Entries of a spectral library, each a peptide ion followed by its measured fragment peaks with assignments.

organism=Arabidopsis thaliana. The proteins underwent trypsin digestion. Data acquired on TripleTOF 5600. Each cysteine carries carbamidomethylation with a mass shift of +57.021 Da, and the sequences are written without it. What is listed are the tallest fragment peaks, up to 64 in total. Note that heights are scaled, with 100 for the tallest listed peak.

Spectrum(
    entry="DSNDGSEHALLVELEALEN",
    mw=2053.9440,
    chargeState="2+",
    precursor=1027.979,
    ions=[(2054.948, 100, "prec"), (2036.934, 1), (1922.895, 8, "b18"), (1904.880, 1, "b18-H2O"), (1793.856, 5, "b17"), (1793.843, 6), (1680.768, 13, "b16"), (1609.730, 10, "b15"), (1480.692, 5, "b14"), (1367.609, 8, "b13"), (1238.564, 19, "b12"), (1139.492, 8, "b11"), (1010.505, 2), (916.454, 2, "y8"), (913.330, 2, "b9"), (817.392, 7, "y7"), (740.853, 1, "b14 2+"), (688.349, 2, "y6"), (685.339, 1), (684.312, 2, "b13 2+"), (575.268, 3, "y5"), (556.294, 1), (446.227, 3, "y4"), (443.214, 2, "int(ELEA)"), (375.187, 3, "y3"), (372.180, 2), (314.173, 1, "int(LEA)"), (262.106, 3, "y2"), (244.096, 3, "y2-H2O"), (243.135, 3, "int(EL)"), (227.068, 1)]
)
Conf.: secure, 99%

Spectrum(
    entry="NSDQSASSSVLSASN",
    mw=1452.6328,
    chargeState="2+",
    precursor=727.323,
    ions=[(1843.802, 7), (1769.850, 7), (1763.220, 7), (1719.068, 7), (1656.935, 7), (1650.084, 7), (1636.643, 7), (1626.430, 7), (1579.842, 15), (1569.020, 7), (1321.593, 14, "b14"), (1234.583, 30), (1216.527, 21, "b13-H2O"), (1163.526, 20, "b12"), (1149.091, 14), (1132.021, 14), (1121.927, 14), (1076.489, 43, "b11"), (1059.463, 14, "b11-NH3"), (1040.460, 14), (1024.984, 14), (963.402, 27, "b10"), (953.882, 14), (946.378, 23, "b10-NH3"), (945.401, 48, "b10-H2O"), (928.371, 16), (920.407, 14), (851.418, 43, "y9"), (829.286, 20), (815.359, 20), (725.270, 16), (718.328, 34, "prec-H2O 2+"), (709.010, 20), (690.259, 20, "b7"), (603.232, 27, "b6"), (592.218, 14), (586.238, 20), (585.224, 27, "b6-H2O"), (573.258, 20), (491.242, 40, "y5"), (483.242, 20), (480.209, 20), (473.233, 20, "y5-H2O"), (445.168, 20, "b4"), (440.138, 20), (384.763, 20), (378.165, 48, "y4"), (360.156, 20, "y4-H2O"), (341.194, 20), (334.190, 20), (334.148, 20), (324.147, 20), (312.048, 73), (290.077, 20), (244.107, 16), (230.075, 14), (220.091, 45, "y2"), (203.069, 30, "y2-NH3"), (202.083, 14, "b2"), (152.058, 77), (136.059, 30), (133.059, 27, "y1"), (112.048, 100)]
)
Conf.: secure, 99%